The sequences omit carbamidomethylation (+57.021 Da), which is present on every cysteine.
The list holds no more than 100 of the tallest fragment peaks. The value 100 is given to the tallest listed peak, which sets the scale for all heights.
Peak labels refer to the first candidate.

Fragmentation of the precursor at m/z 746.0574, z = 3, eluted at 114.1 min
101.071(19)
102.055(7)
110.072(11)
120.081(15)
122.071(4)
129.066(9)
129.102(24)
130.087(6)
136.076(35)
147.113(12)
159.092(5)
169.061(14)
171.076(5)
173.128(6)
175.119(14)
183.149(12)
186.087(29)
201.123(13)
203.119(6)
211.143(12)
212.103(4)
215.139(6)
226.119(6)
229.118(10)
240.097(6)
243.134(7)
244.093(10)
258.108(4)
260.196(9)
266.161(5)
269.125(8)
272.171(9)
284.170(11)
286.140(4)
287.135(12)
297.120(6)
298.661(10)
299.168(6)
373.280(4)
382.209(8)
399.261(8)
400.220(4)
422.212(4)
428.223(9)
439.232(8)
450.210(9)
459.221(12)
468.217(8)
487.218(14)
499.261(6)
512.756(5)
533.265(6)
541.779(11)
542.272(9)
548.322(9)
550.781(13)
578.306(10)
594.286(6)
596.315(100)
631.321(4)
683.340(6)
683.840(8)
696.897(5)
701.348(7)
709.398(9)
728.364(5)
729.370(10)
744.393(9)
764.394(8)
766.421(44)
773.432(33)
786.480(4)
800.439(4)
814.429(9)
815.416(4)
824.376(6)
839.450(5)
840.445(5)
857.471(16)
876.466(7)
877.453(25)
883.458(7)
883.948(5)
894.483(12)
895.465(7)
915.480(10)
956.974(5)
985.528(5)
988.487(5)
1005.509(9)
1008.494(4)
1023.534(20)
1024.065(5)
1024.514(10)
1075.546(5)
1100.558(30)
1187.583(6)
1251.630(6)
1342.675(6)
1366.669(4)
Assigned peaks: 596.32 [y6]; 766.42 [y8]; 1100.56 [b10]; 186.09 [b2]; 877.45 [y9-NH3]; 129.10 [y1-H2O]; 101.07 [imm(Q)]; 857.47 [b8]; 169.06 [b2-NH3]; 550.78 [b10^2+]; 201.12 [internal DL-CO]; 894.48 [y9]; 183.15 [internal LP-CO]; 287.14 [b3]; 211.14 [internal LP]; 147.11 [y1]; 110.07 [imm(H)]; 284.17 [y2]; 541.78 [b10-H2O^2+]; 229.12 [internal DL]; 244.09 [internal QD]; 578.31 [y6-H2O]; 298.66 [y6^2+]; 709.40 [y7]; 744.39 [b7]; 129.07 [internal AG]; 542.27 [b10-NH3^2+]; 450.21 [internal PAGSH]; 1005.51 [y10-H2O]; 428.22 [y4]; 382.21 [b4-H2O]; 764.39 [b14^2+]; 439.23 [y9-NH3^2+]; 269.13 [b3-H2O]; 102.06 [imm(E)]; 876.47 [y9-H2O]; 243.13 [internal LE]; 499.26 [y5]; 215.14 [internal TL]; 240.10 [internal EQ-H2O]; 1342.68 [b12]; 130.09 [y1-NH3]; 1251.63 [y12]; 226.12 [internal PAG]; 985.53 [b9]; 840.45 [b8-NH3]; 266.16 [y2-H2O]; 258.11 [internal EQ]; 400.22 [b4]
Best match: GQTLKDTLQDLEQGLPAGSHK
Chance of being right: 99%
Formula: C95H158N28O34 | Precursor mass error: +0.4 ppm | Matched intensity: 61% | Species: Mus musculus | Measured neutral mass: 2235.150 Da | Residues whose order the peaks leave open: G1-Q2, K5-T7, L11-E12, G18-S19

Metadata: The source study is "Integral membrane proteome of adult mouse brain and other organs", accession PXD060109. This one is from Mus musculus. Proteolytic enzyme: trypsin.